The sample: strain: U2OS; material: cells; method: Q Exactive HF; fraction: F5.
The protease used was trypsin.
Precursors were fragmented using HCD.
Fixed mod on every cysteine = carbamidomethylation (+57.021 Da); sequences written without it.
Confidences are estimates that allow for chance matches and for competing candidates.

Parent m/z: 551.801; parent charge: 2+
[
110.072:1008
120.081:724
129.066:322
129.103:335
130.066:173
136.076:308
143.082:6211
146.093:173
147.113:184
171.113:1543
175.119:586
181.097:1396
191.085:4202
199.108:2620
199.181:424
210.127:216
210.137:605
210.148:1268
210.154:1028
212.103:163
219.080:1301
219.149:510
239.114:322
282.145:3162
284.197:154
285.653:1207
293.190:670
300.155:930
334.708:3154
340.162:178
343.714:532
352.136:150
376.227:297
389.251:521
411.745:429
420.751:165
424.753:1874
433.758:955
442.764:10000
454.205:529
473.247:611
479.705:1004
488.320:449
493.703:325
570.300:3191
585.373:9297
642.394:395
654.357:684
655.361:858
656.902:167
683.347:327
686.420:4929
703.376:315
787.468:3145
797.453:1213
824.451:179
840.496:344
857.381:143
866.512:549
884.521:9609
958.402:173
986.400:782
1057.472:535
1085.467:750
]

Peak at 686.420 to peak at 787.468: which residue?
Taking the difference yields 101.048, in agreement with threonine (T), residue mass 101.048.

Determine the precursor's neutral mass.
M = (m/z − 1.00728) × 2 = 1101.587 Da.

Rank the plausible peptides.
SMPTTPVLTR
ID confidence: 99%
Could also be: none

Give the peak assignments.
- y1 +R, 175.119
- y3 +LT, 389.251
- y4 +V, 488.320
- y5 +P, 585.373
- y5 2+, 293.190
- y6 +T, 686.420
- y6 2+, 343.714
- y7 +T, 787.468
- y8 +P, 884.521
- y8 2+, 442.764
- b2 +SM, 219.080
- y6-H2O 2+, 334.708
- y8-H2O, 866.512
- y8-H2O 2+, 433.758
- a2, 191.085
- internal PT-CO, 171.113
- internal PT-H2O, 181.097
- internal PT, 199.108
- internal PTT-H2O, 282.145
- internal PTT, 300.155
Likely co-fragmented peptide: CECRPPWVPGPSGR, charge 3, m/z 552.26; its peaks: y5 473.247, y6 570.300, b7 986.400, b8 1085.467